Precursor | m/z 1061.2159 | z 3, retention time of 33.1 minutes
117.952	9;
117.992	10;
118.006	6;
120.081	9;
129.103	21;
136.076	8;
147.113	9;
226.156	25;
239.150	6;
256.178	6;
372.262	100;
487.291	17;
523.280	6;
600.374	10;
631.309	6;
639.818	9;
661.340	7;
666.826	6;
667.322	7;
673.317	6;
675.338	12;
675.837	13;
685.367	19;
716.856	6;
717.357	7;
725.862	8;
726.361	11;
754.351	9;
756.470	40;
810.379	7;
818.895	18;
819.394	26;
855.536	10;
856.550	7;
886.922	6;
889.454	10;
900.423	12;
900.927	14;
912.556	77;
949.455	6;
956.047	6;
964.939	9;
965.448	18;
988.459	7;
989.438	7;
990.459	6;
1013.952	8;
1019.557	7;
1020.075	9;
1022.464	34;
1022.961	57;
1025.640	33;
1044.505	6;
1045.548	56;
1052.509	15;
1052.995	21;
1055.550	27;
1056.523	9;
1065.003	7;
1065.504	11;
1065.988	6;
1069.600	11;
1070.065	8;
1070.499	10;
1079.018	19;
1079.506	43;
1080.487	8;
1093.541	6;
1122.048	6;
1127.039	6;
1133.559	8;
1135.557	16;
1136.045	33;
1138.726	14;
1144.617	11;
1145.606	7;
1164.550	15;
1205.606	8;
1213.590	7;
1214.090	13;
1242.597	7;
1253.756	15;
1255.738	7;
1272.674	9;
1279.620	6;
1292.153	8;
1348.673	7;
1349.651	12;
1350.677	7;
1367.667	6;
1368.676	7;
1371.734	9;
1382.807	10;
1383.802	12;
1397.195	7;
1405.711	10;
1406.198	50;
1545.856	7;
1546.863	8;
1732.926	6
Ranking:
1. VREGKDGFGFNAATGEYEDLIGVGVIDPKK [0.99]
Modifications: none
Chemical formula: C142H221N37O46
Monoisotopic mass: 3180.6091 Da
Precursor mass error: +5.3 ppm
Backbone bonds with an ion: 19 of 29
From protein: Chaperonin GroEL (groEL, Q72AL6)
Species: Nitratidesulfovibrio vulgaris
Order taken from the database: V1-R2, E3-D6, G7-F8, G9-F10, N11-A12, G15-E16, G24-V25, P28-K29
Explained peaks: y3 = 372.262; y9 = 912.556; b19(2+) M+1 = 1022.961; y7 = 756.470; b19(2+) = 1022.464; y10 = 1025.640; precursor-NH3(3+) = 1055.550; b16(2+) M+1 = 819.394; internal PK = 226.156; y1-H2O = 129.103; b20(2+) = 1079.018; b6 = 685.367; b16(2+) = 818.895; b18(2+) M+1 = 965.448; y4 = 487.291; b21(2+) = 1135.557; y12 = 1253.756; y11 = 1138.726; b17(2+) M+1 = 900.927; b23(2+) M+1 = 1214.090; b13(2+) M+1 = 675.837; b13 = 1349.651; y13 M+1 = 1383.802; b13(2+) = 675.338; b17(2+) = 900.423; b14(2+) M+1 = 726.361; b8 = 889.454; y13 = 1382.807; y8 = 855.536; b27(2+) = 1405.711; b20-NH3(2+) = 1070.499; y5 = 600.374; b12(2+) = 639.818; y1 = 147.113; Imm-F = 120.081; b18(2+) = 964.939; b14(2+) = 725.862; y14 M+1 = 1546.863; Imm-Y = 136.076; b19-NH3(2+) = 1013.952; b27-NH3(2+) = 1397.195; b14-NH3(2+) = 717.357; b16-NH3(2+) = 810.379; b13-NH3(2+) M+1 = 667.322; b23(2+) = 1213.590; y14 = 1545.856; b21-NH3(2+) = 1127.039; b2 = 256.178; b2-NH3 = 239.150; b12-NH3(2+) = 631.309; b10 = 1093.541; b14-H2O(2+) = 716.856; b13-NH3(2+) = 666.826

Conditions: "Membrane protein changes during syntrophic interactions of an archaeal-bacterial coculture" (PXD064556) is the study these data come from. Species listed for the study: Nitratidesulfovibrio vulgaris str. Hildenborough and Methanococcus maripaludis S2. Conditions of this sample: material: whole cells; medium: CCMA medium, anaerobic, 37 °C; time: stationary phase. The protein sample was treated with trypsin for digestion. How were the spectra acquired? On Orbitrap Exploris 480, using HCD.